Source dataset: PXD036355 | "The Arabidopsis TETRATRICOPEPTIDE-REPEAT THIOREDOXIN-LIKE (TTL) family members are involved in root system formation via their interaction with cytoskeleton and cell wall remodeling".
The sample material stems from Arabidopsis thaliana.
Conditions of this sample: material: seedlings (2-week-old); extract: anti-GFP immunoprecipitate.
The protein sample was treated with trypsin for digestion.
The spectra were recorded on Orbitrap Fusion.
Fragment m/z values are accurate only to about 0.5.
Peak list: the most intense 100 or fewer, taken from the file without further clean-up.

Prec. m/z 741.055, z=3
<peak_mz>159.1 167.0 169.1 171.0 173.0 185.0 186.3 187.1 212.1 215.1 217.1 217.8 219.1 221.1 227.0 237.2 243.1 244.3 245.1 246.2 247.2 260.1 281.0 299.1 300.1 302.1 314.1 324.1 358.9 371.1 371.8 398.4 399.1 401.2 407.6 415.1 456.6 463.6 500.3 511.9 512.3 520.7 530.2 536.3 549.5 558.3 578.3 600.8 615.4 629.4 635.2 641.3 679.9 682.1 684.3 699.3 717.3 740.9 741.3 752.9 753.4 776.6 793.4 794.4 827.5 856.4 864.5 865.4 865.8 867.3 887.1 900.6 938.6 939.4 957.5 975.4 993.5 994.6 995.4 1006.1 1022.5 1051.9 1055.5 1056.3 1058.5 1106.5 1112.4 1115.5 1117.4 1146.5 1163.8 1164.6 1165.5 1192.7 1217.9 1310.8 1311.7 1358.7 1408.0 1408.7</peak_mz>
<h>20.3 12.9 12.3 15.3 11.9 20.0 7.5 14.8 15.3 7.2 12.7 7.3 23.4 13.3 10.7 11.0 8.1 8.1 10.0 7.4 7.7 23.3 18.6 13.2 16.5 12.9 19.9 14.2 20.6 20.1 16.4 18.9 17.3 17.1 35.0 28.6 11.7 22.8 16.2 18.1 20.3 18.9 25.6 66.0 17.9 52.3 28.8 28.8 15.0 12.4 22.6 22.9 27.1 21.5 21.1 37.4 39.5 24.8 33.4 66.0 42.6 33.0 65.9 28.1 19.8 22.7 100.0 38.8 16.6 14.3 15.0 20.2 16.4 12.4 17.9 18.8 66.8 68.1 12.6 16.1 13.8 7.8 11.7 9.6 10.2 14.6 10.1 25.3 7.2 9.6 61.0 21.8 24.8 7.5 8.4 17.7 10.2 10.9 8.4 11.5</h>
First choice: (cam)-TNKQTSPPFGLEAGTVFELK
Assignment confidence: uncertain
Also possible: TNK(cam)QTSPPFGLEAGTVFELK - outside chance
Peaks accounted for, assuming the first: 260.1 -> y2; 536.3 -> y4; 635.2 -> y5; 793.4 -> y7; 864.5 -> y8; 993.5 -> y9; 1106.5 -> y10; 1163.8 -> y11; 1310.8 -> y12; 752.9 -> y14(2+); 159.1 -> b1; 401.2 -> b3; 717.3 -> b6; 407.6 -> b7(2+); 1058.5 -> b9; 1115.5 -> b10; 558.3 -> b10(2+); 699.3 -> b6-18; 549.5 -> b10-18(2+); 245.1 -> a2; 794.4 -> y7 isotope; 865.4 -> y8 isotope; 1164.6 -> y11 isotope; 1311.7 -> y12 isotope